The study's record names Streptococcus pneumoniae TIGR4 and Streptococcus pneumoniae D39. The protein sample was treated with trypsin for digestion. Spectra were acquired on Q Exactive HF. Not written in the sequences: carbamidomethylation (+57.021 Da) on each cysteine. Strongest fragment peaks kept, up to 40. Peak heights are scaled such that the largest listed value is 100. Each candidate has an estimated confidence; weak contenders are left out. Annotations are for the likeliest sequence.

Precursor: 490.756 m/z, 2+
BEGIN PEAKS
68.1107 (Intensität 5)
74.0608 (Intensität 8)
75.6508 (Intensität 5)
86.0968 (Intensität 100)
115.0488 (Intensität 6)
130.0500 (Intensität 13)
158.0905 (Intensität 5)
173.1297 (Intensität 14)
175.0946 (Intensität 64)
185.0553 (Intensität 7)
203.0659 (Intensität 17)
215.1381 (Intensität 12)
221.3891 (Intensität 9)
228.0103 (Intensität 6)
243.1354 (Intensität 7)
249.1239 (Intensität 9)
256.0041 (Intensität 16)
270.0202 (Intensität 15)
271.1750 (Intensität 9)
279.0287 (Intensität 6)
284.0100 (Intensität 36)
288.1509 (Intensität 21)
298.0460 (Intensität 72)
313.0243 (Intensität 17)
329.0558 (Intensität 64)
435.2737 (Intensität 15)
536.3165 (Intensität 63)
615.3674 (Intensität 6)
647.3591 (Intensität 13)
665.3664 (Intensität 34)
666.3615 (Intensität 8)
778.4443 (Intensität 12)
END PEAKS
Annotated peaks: {"y3": 435.2737, "y4": 536.3165, "y5": 665.3664, "y6": 778.4443, "b2": 203.0659, "y1-NH3": 158.0905, "y2-NH3": 271.1750, "y5-H2O": 647.3591, "b2-H2O": 185.0553, "a3": 288.1509, "int. LE-CO": 215.1381, "int. LE": 243.1354, "int. TF": 249.1239, "Imm-T": 74.0608, "Imm-L/I": 86.0968}
Best match: DSLETFLR
Probability correct: 99%
Next best: none close
Elemental formula: C43H69N11O15
Theoretical neutral mass: 979.4975 Da
Source protein: Xaa-Pro dipeptidyl-peptidase (pepX, Q04L26)
Protein positions: 35-42
Measured neutral mass: 979.497 Da
Order not shown by the fragments: D1-S2, F6-R8